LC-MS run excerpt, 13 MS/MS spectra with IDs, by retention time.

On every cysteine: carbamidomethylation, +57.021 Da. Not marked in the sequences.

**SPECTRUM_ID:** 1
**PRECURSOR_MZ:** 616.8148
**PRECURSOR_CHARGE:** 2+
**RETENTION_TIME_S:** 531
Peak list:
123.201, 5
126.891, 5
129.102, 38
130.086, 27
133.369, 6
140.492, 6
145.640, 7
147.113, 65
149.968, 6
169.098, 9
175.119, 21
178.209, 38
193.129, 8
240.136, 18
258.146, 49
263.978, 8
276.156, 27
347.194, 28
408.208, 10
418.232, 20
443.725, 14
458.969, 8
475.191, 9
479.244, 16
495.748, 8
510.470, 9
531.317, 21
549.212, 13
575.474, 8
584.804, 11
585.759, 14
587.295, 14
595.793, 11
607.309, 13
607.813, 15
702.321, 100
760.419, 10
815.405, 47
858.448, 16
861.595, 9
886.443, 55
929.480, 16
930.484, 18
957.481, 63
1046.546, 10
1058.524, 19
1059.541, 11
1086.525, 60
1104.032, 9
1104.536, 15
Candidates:
#1 RSSQAGDIAAEK: 99%
PTMs: none
Cleavages seen: 6 of 11
Precursor neutral mass: 1231.615 Da
Order taken from the database: R1-G6
Peaks accounted for: 147.113 is y1, 276.156 is y2, 347.194 is y3, 418.232 is y4, 531.317 is y5, 587.295 is b6, 702.321 is b7, 815.405 is b8, 408.208 is b8^2, 886.443 is b9, 443.725 is b9^2, 957.481 is b10, 479.244 is b10^2, 1086.525 is b11, 129.102 is y1-H2O, 130.086 is y1-NH3, 258.146 is y2-H2O, 1058.524 is y11-H2O, 858.448 is a9, 929.480 is a10, 607.813 is prec-H2O^2, 930.484 is a10 13C

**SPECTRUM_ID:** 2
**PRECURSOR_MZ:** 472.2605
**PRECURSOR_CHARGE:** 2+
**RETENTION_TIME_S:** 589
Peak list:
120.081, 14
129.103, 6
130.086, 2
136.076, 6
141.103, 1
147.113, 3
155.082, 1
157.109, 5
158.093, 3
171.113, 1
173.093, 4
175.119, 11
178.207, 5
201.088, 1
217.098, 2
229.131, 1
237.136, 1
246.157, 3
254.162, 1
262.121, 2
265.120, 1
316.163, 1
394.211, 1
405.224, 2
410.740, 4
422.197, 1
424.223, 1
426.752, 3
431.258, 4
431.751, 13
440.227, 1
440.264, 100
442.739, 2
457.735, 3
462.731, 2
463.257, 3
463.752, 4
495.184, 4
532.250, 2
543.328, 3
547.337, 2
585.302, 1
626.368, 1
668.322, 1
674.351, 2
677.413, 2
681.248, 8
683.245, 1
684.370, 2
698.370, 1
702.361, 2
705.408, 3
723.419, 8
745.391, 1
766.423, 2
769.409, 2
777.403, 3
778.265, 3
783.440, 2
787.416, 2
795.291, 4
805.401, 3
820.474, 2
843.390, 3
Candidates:
#1 RPM(ox)PLSAR: 90%
PTMs: oxidation on M3
Cleavages seen: 5 of 7
Precursor neutral mass: 942.506 Da
Order taken from the database: P4-S6
Peaks accounted for: 175.119 is y1, 246.157 is y2, 543.328 is y5, 787.416 is y7, 394.211 is y7^2, 254.162 is b2, 698.370 is b6, 769.409 is b7, 157.109 is y1-H2O, 158.093 is y1-NH3, 229.131 is y2-NH3, 316.163 is y3-NH3, 626.368 is y6-CH4SO, 723.419 is y7-CH4SO, 237.136 is b2-NH3, 547.337 is b5-CH4SO, 705.408 is b7-CH4SO, 440.264 is prec-CH4SO^2, 463.257 is prec-H2O^2, 463.752 is prec-NH3^2

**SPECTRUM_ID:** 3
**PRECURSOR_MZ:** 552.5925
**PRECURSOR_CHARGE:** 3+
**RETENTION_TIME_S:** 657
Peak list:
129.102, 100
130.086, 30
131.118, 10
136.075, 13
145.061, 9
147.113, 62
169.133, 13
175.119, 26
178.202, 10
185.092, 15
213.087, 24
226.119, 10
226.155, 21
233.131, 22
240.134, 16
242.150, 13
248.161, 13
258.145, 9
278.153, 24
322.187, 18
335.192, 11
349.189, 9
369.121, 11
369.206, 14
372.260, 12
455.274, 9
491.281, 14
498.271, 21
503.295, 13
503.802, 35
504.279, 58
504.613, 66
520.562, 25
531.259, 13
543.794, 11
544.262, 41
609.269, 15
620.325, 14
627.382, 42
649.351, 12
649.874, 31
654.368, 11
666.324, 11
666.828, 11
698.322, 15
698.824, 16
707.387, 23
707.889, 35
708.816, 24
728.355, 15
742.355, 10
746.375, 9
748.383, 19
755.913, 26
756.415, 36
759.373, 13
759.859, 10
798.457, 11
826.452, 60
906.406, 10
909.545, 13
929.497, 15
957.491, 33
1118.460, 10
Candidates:
#1 M(ox)IM(ox)DQEKQEGVSTK: 90%
PTMs: oxidation on M1 and oxidation on M3
Cleavages seen: 7 of 13
Precursor neutral mass: 1654.756 Da
Order taken from the database: M1-I2, M3-K7, G10-V11
Peaks accounted for: 147.113 is y1, 248.161 is y2, 335.192 is y3, 491.281 is y5, 620.325 is y6, 748.383 is y7, 698.322 is y12^2, 129.102 is y1-H2O, 130.086 is y1-NH3, 666.324 is y12-CH4SO^2, 233.131 is a2, 531.259 is prec-CH4SO^3, 666.828 is y12-CH4SO^2 13C, 698.824 is y12^2 13C

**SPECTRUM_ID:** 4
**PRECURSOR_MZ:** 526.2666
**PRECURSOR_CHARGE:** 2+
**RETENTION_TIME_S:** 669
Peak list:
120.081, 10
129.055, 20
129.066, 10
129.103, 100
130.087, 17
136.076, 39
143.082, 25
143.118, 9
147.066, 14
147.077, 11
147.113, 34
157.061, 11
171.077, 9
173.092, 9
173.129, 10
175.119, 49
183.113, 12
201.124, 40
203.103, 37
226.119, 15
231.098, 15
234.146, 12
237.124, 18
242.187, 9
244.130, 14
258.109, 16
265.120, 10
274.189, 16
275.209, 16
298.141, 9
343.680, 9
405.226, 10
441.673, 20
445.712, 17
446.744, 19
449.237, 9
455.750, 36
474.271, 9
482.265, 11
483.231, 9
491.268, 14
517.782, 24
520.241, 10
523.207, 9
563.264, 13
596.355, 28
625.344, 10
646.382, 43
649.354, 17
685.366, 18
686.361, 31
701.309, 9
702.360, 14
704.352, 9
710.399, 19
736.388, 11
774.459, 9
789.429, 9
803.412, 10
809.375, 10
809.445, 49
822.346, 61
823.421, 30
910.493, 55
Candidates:
#1 EVSSSLSQSK: 90%
PTMs: none
Cleavages seen: 6 of 9
Precursor neutral mass: 1050.519 Da
Order taken from the database: E1-V2, S5-L6, S7-Q8
Peaks accounted for: 147.113 is y1, 234.146 is y2, 449.237 is y4, 649.354 is y6, 736.388 is y7, 823.421 is y8, 129.103 is y1-H2O, 130.087 is y1-NH3, 298.141 is b3-H2O, 201.124 is a2

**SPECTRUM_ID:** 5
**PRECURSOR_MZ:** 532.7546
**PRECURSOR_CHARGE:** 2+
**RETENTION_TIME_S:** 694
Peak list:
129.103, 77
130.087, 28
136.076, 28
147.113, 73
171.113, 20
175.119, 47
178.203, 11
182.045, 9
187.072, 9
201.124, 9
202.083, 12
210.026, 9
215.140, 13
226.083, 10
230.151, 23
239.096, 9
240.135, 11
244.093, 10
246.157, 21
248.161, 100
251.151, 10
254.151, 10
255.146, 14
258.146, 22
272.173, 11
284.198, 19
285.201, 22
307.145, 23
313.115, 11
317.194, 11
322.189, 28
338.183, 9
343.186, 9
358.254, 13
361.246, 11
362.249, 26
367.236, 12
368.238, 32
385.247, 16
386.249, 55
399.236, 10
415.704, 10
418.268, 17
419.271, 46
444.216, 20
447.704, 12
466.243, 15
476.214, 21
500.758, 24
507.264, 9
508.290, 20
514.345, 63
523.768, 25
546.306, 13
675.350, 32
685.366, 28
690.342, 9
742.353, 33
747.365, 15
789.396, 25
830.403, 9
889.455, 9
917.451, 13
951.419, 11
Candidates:
#1 LGM(ox)GHCFVK: 90%
PTMs: oxidation on M3
Cleavages seen: 5 of 8
Precursor neutral mass: 1063.495 Da
Order taken from the database: H5-V8
Peaks accounted for: 147.113 is y1, 690.342 is y5, 747.365 is y6, 447.704 is y7^2, 951.419 is y8, 476.214 is y8^2, 171.113 is b2, 129.103 is y1-H2O, 130.087 is y1-NH3, 830.403 is y7-CH4SO, 415.704 is y7-CH4SO^2, 444.216 is y8-CH4SO^2, 254.151 is b3-CH4SO, 500.758 is prec-CH4SO^2

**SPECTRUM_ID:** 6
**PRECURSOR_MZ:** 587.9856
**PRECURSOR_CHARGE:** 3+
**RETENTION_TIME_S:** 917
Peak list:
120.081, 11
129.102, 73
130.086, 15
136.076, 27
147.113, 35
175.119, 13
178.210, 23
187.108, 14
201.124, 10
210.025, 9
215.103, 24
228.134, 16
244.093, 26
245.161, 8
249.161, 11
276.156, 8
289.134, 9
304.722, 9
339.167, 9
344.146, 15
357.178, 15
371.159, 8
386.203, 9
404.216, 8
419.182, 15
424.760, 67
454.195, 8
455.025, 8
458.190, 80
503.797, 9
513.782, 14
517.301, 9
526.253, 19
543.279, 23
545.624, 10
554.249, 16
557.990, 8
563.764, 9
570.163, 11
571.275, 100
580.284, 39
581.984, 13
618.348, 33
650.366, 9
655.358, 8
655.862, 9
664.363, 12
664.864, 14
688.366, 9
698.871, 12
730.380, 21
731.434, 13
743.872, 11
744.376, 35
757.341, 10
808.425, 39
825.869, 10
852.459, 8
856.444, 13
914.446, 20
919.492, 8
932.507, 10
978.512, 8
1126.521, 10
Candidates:
#1 RRPLLPDGTFSSCKK: 90%
PTMs: only the fixed ones
Cleavages seen: 6 of 14
Precursor neutral mass: 1760.935 Da
Order taken from the database: R1-L5, P6-D7, G8-T9, F10-S12
Peaks accounted for: 147.113 is y1, 914.446 is y8, 1126.521 is y10, 563.764 is y10^2, 424.760 is b7^2, 503.797 is b9^2, 664.363 is b12^2, 744.376 is b13^2, 808.425 is b14^2, 129.102 is y1-H2O, 130.086 is y1-NH3, 655.358 is b12-H2O^2, 581.984 is prec-H2O^3, 371.159 is PDGT internal, 120.081 is imm. F, 655.862 is b12-H2O^2 13C, 664.864 is b12^2 13C

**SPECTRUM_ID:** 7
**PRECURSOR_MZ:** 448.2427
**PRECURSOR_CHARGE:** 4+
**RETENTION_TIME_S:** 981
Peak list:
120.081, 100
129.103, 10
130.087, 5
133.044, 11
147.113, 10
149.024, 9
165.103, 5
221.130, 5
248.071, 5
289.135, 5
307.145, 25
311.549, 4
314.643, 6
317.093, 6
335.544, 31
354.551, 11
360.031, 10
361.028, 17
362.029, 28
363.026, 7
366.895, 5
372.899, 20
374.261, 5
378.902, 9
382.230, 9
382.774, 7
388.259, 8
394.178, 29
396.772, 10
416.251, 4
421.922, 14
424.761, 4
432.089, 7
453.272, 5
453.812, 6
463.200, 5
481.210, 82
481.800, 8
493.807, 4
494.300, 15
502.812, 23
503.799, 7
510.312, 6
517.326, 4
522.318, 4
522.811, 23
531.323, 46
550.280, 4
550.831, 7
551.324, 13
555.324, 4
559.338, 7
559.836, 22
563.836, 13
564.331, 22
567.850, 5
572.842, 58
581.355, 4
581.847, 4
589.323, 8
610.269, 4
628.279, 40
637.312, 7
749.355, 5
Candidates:
#1 RRRPLLPDGTFSSCK: 99%
PTMs: only the fixed ones
Cleavages seen: 8 of 14
Precursor neutral mass: 1788.942 Da
Order taken from the database: R1-L6, P7-D8
Peaks accounted for: 147.113 is y1, 307.145 is y2, 394.178 is y3, 481.210 is y4, 628.279 is y5, 314.643 is y5^2, 396.772 is b6^2, 502.812 is b8^2, 335.544 is b8^3, 531.323 is b9^2, 354.551 is b9^3, 581.847 is b10^2, 129.103 is y1-H2O, 130.087 is y1-NH3, 289.135 is y2-H2O, 463.200 is y4-H2O, 610.269 is y5-H2O, 388.259 is b6-NH3^2, 493.807 is b8-H2O^2, 494.300 is b8-NH3^2, 522.318 is b9-H2O^2, 522.811 is b9-NH3^2, 572.842 is b10-H2O^2, 248.071 is SC internal, 120.081 is imm. F, 133.044 is imm. C(cam)

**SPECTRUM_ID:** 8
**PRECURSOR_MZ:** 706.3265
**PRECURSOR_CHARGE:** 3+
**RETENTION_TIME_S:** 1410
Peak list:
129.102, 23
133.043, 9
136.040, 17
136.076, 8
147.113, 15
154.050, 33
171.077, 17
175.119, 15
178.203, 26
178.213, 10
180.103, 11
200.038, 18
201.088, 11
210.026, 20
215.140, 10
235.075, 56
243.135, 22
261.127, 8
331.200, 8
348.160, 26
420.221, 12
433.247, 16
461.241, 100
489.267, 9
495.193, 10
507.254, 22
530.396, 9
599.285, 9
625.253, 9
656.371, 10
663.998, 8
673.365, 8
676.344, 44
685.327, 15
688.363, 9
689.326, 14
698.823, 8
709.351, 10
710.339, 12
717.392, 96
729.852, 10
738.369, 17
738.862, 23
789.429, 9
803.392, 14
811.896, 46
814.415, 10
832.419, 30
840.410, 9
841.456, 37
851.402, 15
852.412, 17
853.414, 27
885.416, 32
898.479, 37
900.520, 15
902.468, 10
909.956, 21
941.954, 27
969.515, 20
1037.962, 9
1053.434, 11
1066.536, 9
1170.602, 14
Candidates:
#1 SM(ox)IM(ox)FGSQENKDPLSASSR: 99%
PTMs: oxidation on M2 and oxidation on M4
Cleavages seen: 8 of 18
Precursor neutral mass: 2115.958 Da
Order taken from the database: S1-M2, F5-K11, P13-L14, A16-S18
Peaks accounted for: 175.119 is y1, 420.221 is y4, 507.254 is y5, 717.392 is y7, 832.419 is y8, 811.896 is y15^2, 885.416 is y16^2, 941.954 is y17^2, 235.075 is b2, 348.160 is b3, 495.193 is b4, 814.415 is y8-H2O, 729.852 is y14-NH3^2, 853.414 is y16-CH4SO^2, 909.956 is y17-CH4SO^2, 171.077 is b2-CH4SO

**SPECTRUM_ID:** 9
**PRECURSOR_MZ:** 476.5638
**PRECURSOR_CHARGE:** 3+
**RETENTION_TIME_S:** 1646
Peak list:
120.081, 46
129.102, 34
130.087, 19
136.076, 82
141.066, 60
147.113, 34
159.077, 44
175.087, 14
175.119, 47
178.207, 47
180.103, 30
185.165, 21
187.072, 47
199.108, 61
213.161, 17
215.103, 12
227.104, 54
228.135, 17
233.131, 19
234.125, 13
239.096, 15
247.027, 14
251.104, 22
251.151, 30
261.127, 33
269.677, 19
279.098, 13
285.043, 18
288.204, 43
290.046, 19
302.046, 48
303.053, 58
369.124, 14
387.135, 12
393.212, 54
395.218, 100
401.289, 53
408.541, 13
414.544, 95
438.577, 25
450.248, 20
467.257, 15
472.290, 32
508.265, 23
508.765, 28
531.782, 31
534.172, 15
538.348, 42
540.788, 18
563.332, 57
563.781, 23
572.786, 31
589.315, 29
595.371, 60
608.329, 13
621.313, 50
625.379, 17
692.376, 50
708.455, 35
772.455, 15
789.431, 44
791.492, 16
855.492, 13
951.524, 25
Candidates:
#1 ADPECM(ox)LGHLLR: 99%
PTMs: oxidation on M6
Cleavages seen: 10 of 11
Precursor neutral mass: 1426.670 Da
Order taken from the database: A1-D2
Peaks accounted for: 175.119 is y1, 288.204 is y2, 401.289 is y3, 538.348 is y4, 269.677 is y4^2, 595.371 is y5, 708.455 is y6, 855.492 is y7, 508.265 is y8^2, 572.786 is y9^2, 621.313 is y10^2, 414.544 is y10^3, 187.072 is b2, 791.492 is y7-CH4SO, 951.524 is y8-CH4SO, 540.788 is y9-CH4SO^2, 563.781 is y9-H2O^2, 589.315 is y10-CH4SO^2, 159.077 is a2, 369.124 is PEC-H2O internal, 387.135 is PEC internal, 534.172 is PECM(ox) internal, 508.765 is y8^2 13C

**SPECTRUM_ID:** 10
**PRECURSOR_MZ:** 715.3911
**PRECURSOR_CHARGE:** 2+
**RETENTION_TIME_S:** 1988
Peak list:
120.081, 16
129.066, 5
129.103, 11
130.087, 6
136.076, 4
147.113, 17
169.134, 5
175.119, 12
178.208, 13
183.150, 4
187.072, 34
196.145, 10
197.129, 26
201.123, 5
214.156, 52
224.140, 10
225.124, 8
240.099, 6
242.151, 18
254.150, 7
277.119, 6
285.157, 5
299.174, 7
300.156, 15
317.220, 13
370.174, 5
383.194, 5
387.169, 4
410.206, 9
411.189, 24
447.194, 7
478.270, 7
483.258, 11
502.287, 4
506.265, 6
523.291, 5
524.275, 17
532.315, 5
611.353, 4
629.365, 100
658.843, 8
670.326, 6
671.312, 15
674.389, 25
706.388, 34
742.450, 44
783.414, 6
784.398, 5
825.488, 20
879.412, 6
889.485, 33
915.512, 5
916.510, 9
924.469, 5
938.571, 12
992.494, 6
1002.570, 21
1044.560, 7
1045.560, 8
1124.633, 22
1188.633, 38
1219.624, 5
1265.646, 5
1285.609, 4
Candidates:
#1 QLGELM(ox)LPSQGLK: 99%
PTMs: oxidation on M6
Cleavages seen: 9 of 12
Precursor neutral mass: 1428.768 Da
Order taken from the database: Q1-L2, S9-Q10, G11-L12
Peaks accounted for: 147.113 is y1, 317.220 is y3, 532.315 is y5, 629.365 is y6, 742.450 is y7, 889.485 is y8, 1002.570 is y9, 1188.633 is y11, 242.151 is b2, 299.174 is b3, 129.103 is y1-H2O, 130.087 is y1-NH3, 611.353 is y6-H2O, 825.488 is y8-CH4SO, 938.571 is y9-CH4SO, 1124.633 is y11-CH4SO, 224.140 is b2-H2O, 225.124 is b2-NH3, 410.206 is b4-H2O, 411.189 is b4-NH3, 523.291 is b5-H2O, 524.275 is b5-NH3, 670.326 is b6-H2O, 671.312 is b6-NH3, 783.414 is b7-H2O, 784.398 is b7-NH3, 214.156 is a2, 706.388 is prec-H2O^2, 187.072 is GE internal, 300.156 is LGE internal, 370.174 is PSQG internal, 447.194 is GELM(ox) internal, 483.258 is PSQGL internal

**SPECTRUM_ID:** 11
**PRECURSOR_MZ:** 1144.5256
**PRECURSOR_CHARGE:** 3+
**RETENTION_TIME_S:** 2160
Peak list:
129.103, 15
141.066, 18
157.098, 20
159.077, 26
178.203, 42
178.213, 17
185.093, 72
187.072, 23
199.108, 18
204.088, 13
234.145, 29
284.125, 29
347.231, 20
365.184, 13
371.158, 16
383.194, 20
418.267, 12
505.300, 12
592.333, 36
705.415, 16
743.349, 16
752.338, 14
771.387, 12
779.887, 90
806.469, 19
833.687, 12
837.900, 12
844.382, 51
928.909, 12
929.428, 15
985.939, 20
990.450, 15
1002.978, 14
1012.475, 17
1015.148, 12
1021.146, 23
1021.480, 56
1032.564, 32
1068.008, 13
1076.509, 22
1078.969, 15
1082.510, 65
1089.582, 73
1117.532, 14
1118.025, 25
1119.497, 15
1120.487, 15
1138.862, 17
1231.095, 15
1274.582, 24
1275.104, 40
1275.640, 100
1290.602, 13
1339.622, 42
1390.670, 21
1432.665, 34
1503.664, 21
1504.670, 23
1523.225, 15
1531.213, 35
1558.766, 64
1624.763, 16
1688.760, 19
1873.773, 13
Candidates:
#1 GEPSPTWESNITEKDSDPADGEGPETLSSALSK: 99%
PTMs: none
Cleavages seen: 18 of 32
Precursor neutral mass: 3430.555 Da
Order taken from the database: G1-E2, P5-S9, N10-I11, T12-D17, G21-E22, P24-E25, S32-K33
Peaks accounted for: 234.145 is y2, 347.231 is y3, 418.267 is y4, 505.300 is y5, 592.333 is y6, 705.415 is y7, 806.469 is y8, 1032.564 is y10, 1089.582 is y11, 1275.640 is y13, 1390.670 is y14, 1558.766 is y16, 779.887 is y16^2, 1117.532 is y22^2, 1231.095 is y24^2, 1531.213 is y29^2, 1082.510 is y31^3, 187.072 is b2, 284.125 is b3, 371.158 is b4, 985.939 is b18^2, 1078.969 is b20^2, 129.103 is y1-H2O, 929.428 is y19-H2O^2, 928.909 is b17-NH3^2, 159.077 is a2, 1138.862 is prec-NH3^3, 157.098 is PS-CO internal, 185.093 is PS internal, 199.108 is PT internal, 383.194 is PSPT internal, 1118.025 is y22^2 13C

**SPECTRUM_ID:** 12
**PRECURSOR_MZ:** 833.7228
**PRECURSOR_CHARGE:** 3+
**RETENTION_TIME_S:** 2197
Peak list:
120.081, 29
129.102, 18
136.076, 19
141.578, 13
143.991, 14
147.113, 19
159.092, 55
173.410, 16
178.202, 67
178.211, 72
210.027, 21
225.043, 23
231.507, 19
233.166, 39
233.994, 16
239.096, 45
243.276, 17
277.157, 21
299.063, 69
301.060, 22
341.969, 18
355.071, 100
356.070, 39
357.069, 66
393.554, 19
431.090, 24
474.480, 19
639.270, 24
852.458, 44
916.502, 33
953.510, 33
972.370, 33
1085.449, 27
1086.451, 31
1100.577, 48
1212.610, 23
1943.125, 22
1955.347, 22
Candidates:
#1 HGACVNAM(ox)DLWQFTPLHEAASK: 90%
PTMs: oxidation on M8
Cleavages seen: 7 of 21
Precursor neutral mass: 2498.147 Da
Order taken from the database: H1-N6, A7-D9, W11-Q12, P15-S21
Peaks accounted for: 147.113 is y1, 852.458 is y8, 953.510 is y9, 1100.577 is y10, 639.270 is b6, 972.370 is b9, 1085.449 is b10, 129.102 is y1-H2O, 120.081 is imm. F, 159.092 is imm. W, 1086.451 is b10 13C

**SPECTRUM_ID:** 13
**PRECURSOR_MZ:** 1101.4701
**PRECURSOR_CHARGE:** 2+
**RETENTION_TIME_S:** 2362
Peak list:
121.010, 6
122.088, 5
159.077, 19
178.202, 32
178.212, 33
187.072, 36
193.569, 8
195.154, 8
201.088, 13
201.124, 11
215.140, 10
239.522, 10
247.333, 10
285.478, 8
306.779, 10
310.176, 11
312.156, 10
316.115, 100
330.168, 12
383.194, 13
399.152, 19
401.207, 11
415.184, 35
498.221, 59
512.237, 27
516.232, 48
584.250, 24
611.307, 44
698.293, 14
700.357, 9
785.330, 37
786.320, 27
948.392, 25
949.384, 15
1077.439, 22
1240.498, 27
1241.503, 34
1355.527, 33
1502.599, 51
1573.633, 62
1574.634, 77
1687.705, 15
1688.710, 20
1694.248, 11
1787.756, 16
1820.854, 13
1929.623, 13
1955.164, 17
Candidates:
#1 DAEVTIAFDYEYSNCNYK: 99%
PTMs: only the fixed ones
Cleavages seen: 14 of 17
Precursor neutral mass: 2200.926 Da
Order taken from the database: D1-A2, C15-N16, Y17-K18
Peaks accounted for: 310.176 is y2, 584.250 is y4, 698.293 is y5, 785.330 is y6, 948.392 is y7, 1077.439 is y8, 1240.498 is y9, 1355.527 is y10, 1502.599 is y11, 1573.633 is y12, 1787.756 is y14, 187.072 is b2, 316.115 is b3, 415.184 is b4, 516.232 is b5, 700.357 is b7, 498.221 is b5-H2O, 611.307 is b6-H2O, 159.077 is a2, 201.088 is AE internal, 201.124 is VT internal, 215.140 is TI internal, 312.156 is EVT-H2O internal, 330.168 is EVT internal, 401.207 is AEVT internal, 1241.503 is y9 13C, 1574.634 is y12 13C

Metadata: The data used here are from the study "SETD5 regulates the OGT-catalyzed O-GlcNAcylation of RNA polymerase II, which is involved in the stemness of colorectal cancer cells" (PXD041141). Taxonomy: Homo sapiens. The study asks how SETD5 drives stemness of colorectal cancer cells and whether it mediates OGT-catalyzed O-GlcNAcylation of RNA polymerase II. For mass spectrometry, Flag-tagged SETD5 was expressed in HEK293T cells together with OGT under OGA inhibitor (Thiamet-G) treatment, immunoprecipitated, and gel-digested to map its O-GlcNAcylation sites. Anti-FLAG immunoprecipitation of SETD5, SDS-PAGE band excision, in-gel tryptic digestion; nanoLC C18 on an Orbitrap Fusion Lumos with HCD and oxonium-ion-triggered EThcD, data-dependent acquisition. Experimental condition: material: cells; genotype: overexpression of Flag-tagged SETD5 and OGT; treatment: Thiamet-G (OGA inhibitor); extract: anti-FLAG immunoprecipitation, SETD5 gel band in-gel tryptic digest. Protease: trypsin. Mass spectrometer: Orbitrap Fusion Lumos. Fragmentation method: HCD.